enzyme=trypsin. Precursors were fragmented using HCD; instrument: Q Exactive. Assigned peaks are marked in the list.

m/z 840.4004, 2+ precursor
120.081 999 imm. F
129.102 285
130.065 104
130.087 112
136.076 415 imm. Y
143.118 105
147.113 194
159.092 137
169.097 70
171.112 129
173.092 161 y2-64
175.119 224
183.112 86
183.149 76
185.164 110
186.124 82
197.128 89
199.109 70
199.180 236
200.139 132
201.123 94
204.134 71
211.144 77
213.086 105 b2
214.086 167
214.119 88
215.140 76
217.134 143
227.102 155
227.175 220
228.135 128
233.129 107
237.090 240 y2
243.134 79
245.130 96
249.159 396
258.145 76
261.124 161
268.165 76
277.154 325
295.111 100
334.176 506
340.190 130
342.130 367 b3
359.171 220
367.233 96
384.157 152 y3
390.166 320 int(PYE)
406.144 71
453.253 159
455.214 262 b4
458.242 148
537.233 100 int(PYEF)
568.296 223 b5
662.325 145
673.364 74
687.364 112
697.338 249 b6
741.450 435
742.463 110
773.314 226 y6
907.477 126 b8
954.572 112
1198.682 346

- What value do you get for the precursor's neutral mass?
  Multiplying (m/z − 1.00728) by 2 gives a neutral mass of 1678.786 Da.

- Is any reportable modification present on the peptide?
  Yes: oxidation on M13.

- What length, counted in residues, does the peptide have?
  Peptide length = 14 residues.

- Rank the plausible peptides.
  DPELLEPIPYEFM[Oxidation]A
Match probability: 0.99

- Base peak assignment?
  The peak at m/z 120.081 belongs to imm. F, i.e. the immonium ion of phenylalanine.

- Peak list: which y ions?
  y2, y3 and y6.